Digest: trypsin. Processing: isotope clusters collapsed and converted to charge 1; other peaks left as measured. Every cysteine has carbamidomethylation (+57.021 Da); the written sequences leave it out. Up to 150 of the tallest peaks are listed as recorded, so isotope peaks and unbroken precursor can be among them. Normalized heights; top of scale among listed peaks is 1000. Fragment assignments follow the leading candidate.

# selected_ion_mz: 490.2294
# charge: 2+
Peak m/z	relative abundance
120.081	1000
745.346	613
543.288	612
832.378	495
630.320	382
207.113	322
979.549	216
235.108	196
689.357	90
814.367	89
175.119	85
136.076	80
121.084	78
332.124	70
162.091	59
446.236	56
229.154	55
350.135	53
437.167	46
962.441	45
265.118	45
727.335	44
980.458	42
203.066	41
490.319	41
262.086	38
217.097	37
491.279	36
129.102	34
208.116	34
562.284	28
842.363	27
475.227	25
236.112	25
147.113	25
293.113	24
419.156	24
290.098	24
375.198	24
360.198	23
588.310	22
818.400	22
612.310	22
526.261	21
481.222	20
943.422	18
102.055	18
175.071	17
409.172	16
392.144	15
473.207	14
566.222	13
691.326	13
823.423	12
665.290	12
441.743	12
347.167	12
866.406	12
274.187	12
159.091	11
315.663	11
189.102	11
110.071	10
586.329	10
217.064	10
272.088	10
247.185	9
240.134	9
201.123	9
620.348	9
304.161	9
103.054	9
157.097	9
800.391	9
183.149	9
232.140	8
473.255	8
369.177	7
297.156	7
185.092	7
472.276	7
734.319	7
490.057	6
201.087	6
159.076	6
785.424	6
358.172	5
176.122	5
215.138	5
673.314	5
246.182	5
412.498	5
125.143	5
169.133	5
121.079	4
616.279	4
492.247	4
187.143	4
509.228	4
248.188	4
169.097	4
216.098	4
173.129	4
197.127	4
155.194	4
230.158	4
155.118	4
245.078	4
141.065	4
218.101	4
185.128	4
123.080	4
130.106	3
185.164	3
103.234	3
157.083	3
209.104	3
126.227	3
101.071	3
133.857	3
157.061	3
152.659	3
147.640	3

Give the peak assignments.
y1 +R = 175.119, y2 +E = 304.161, y3 +A = 375.198, y4 +A = 446.236, y5 +P = 543.288, y6 +S = 630.320, y6^2 = 315.663, y7 +D = 745.346, y8 +S = 832.378, b2 +FS = 235.108, b3 +D = 350.135, b4 +S = 437.167, y3-17 = 358.172, y5-17 = 526.261, y6-18 = 612.310, y7-18 = 727.335, y8-18 = 814.367, b2-18 = 217.097, b3-18 = 332.124, b4-18 = 419.156, a2 = 207.113, a4 = 409.172, precursor-18^2 = 481.222, SP-28 internal = 157.097, PA internal = 169.097, SD-28 internal = 175.071, SP internal = 185.092, AE internal = 201.087, SD internal = 203.066, PAA internal = 240.134, SDS-18 internal = 272.088, SDS internal = 290.098, PAAE internal = 369.177, Imm-E = 102.055, Imm-F = 120.081, Imm-F M+1 = 121.084, y1 M+1 = 176.122, a2 M+1 = 208.116, b2-18 M+1 = 218.101, b2 M+1 = 236.112

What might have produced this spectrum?
FSDSPAAER, 99%

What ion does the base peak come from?
m/z 120.081 is labelled Imm-F, which refers to the immonium ion of phenylalanine.

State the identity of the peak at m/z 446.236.
What appears at m/z 446.236 is y4, namely the last 4 residues (AAER), charge 1+.